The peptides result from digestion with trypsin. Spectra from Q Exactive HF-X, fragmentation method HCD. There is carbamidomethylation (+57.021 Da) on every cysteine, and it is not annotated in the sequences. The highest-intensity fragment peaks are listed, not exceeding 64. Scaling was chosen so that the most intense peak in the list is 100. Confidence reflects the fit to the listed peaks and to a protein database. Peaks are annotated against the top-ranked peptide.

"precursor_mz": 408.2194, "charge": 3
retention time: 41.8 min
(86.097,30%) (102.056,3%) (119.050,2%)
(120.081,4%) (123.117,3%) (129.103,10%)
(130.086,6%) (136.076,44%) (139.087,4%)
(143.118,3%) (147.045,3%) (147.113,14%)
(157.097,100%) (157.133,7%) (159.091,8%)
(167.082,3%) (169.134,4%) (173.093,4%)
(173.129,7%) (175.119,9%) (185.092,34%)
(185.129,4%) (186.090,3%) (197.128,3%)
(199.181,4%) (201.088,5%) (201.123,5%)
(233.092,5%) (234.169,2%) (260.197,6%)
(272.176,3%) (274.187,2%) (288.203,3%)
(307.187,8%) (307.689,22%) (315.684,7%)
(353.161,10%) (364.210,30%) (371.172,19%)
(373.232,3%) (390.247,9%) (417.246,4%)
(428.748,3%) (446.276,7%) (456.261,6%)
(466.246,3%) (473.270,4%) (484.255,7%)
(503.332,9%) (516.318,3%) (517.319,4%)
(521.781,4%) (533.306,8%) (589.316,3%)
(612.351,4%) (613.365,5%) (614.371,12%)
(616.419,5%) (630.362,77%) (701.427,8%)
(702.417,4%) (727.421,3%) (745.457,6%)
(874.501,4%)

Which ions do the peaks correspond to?
175.119 [y1 +R]; 390.247 [y3 +SK]; 503.332 [y4 +L]; 616.419 [y5 +L]; 745.457 [y6 +E]; 373.232 [y6(2+)]; 874.501 [y7 +E]; 473.270 [y8(2+) +A]; 428.748 [y7-H2O(2+)]; 521.781 [y9-NH3(2+)]; 86.097 [imm. L/I]; 102.056 [imm. E]; 136.076 [imm. Y]

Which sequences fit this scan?
YNAEELLSKR (99%)